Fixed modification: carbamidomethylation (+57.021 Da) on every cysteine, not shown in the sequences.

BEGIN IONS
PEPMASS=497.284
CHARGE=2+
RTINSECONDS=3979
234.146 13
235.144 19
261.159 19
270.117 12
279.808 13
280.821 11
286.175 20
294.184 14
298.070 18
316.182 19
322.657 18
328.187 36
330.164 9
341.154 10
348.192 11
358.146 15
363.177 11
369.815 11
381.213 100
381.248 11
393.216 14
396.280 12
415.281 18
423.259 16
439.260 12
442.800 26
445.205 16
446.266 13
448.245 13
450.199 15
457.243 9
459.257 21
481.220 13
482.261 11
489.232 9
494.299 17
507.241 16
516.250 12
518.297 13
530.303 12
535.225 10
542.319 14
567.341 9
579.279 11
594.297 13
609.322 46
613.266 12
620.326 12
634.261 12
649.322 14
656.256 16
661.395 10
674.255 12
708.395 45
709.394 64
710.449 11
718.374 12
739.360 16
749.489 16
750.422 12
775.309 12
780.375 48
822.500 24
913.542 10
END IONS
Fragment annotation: 234.146: y(2) +SK; 381.213: y(3) +F; 494.299: y(4) +I; 609.322: y(5) +D; 708.395: y(6) +V; 286.175: b(3) +ATI; 482.261: b(5)-18; 328.187: int(IVD); 348.192: int(IFS)
Ranking:
* ATIVDIFSK	firm, 99%
Mods: none | Molecular formula: C46H76N10O14 | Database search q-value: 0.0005 | Neutral mass: 992.553 Da | Residues the ladder does not order: A1-I3, S8-K9

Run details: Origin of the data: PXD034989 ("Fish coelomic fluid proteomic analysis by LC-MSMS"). For digestion, trypsin was used. The measurements were made on timsTOF Pro.